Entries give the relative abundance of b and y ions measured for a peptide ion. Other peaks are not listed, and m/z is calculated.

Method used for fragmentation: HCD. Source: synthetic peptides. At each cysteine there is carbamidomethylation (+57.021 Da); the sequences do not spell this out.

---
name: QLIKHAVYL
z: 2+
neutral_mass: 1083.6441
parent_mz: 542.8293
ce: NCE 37
peakList:
  132.1019: 44  # y(1)
  242.1499: 25  # b(2)
  295.1652: 100  # y(2)
  346.2161: 7  # b(6)^2
  355.2340: 8  # b(3)
  477.2820: 6  # b(8)^2
  691.4250: 25  # b(6)
  730.4246: 13  # y(6)
  790.4934: 14  # b(7)
  843.5087: 10  # y(7)

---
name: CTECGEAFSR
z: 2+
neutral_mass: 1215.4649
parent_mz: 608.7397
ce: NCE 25
peakList:
  175.1190: 5  # y(1)
  262.0856: 46  # b(2)
  262.1510: 21  # y(2)
  391.1282: 25  # b(3)
  409.2194: 19  # y(3)
  413.6793: 6  # y(7)^2
  478.2005: 4  # y(8)^2
  480.2565: 31  # y(4)
  528.7244: 6  # y(9)^2
  551.1589: 10  # b(4)
  608.1803: 2  # b(5)
  666.3206: 65  # y(6)
  737.2229: 5  # b(6)
  808.2600: 3  # b(7)
  826.3512: 83  # y(7)
  955.3938: 100  # y(8)
  1056.4415: 15  # y(9)

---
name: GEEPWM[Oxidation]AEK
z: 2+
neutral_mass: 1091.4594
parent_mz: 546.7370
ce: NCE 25
peakList:
  147.1128: 7  # y(1)
  187.0713: 64  # b(2)
  276.1554: 3  # y(2)
  316.1139: 14  # b(3)
  340.6573: 3  # y(5)^2
  347.1925: 7  # y(3)
  389.1836: 42  # y(6)^2
  453.7049: 6  # y(7)^2
  494.2279: 7  # y(4)
  599.2460: 1  # b(5)
  680.3073: 9  # y(5)
  746.2814: 1  # b(6)
  777.3600: 100  # y(6)
  817.3185: 1  # b(7)
  906.4026: 23  # y(7)
  946.3611: 2  # b(8)

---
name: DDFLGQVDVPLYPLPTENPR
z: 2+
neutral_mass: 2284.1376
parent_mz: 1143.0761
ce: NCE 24
peakList:
  272.1717: 9  # y(2)
  378.1296: 12  # b(3)
  386.2146: 6  # y(3)
  491.2137: 6  # b(4)
  600.3246: 5  # y(10)^2
  676.2937: 14  # b(6)
  713.3577: 23  # y(6)
  775.3621: 19  # b(7)
  890.3890: 27  # b(8)
  923.4945: 56  # y(8)
  989.4575: 27  # b(9)
  1086.5579: 13  # y(9)
  1296.6947: 100  # y(11)
  1362.6576: 8  # b(12)
  1510.7900: 12  # y(13)

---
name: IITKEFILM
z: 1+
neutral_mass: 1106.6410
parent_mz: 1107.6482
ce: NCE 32
peakList:
  227.1754: 19  # b(2)
  263.1424: 5  # y(2)
  328.2231: 19  # b(3)
  456.3181: 19  # b(4)
  585.3607: 61  # b(5)
  732.4291: 100  # b(6)
  780.4324: 10  # y(6)
  845.5131: 60  # b(7)
  958.5972: 22  # b(8)

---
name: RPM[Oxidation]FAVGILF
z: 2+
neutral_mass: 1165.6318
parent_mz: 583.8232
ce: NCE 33
peakList:
  166.0863: 46  # y(1)
  279.1703: 30  # y(2)
  310.1547: 4  # b(5)^2
  359.6889: 5  # b(6)^2
  388.1996: 10  # b(7)^2
  619.3021: 5  # b(5)
  718.3705: 11  # b(6)
  775.3920: 75  # b(7)
  888.4760: 100  # b(8)
  1001.5601: 17  # b(9)

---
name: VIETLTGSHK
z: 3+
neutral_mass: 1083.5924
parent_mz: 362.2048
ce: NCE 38
peakList:
  147.1128: 41  # y(1)
  213.1598: 54  # b(2)
  284.1717: 71  # y(2)
  342.2024: 15  # b(3)
  371.2037: 29  # y(3)
  428.2252: 73  # y(4)
  529.2729: 100  # y(5)
  642.3569: 25  # y(6)
  743.4046: 25  # y(7)